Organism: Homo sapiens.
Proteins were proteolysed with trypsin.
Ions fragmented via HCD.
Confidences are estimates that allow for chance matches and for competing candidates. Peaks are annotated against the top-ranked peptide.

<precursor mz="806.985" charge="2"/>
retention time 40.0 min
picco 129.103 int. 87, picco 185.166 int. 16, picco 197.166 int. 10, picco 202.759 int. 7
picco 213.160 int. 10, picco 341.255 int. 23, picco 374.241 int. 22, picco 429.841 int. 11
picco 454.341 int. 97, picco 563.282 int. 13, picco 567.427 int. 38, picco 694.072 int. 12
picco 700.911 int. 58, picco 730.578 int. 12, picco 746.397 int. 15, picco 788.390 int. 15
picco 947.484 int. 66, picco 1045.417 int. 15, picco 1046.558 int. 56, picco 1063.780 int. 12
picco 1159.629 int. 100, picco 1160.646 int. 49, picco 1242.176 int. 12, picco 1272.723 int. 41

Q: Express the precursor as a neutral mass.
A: (m/z − 1.00728) × 2 = 1611.955 Da.

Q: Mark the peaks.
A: y(3) +NLK (374.241), y(7) (746.397), y(9) +SN (947.484), y(10) +V (1046.558), y(11) +L (1159.629), y(12) +I (1272.723), y(13)++ +K (700.911), b(2) +LV (213.160), b(3) +K (341.255), b(4) +I (454.341), b(5) +L (567.427), y(1)-H2O (129.103), a(2) (185.166)

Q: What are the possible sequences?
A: LVKILVSNGTDVNLK
Certainty: secure

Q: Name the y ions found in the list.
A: y3, y7, y9, y10, y11, y12 and y13.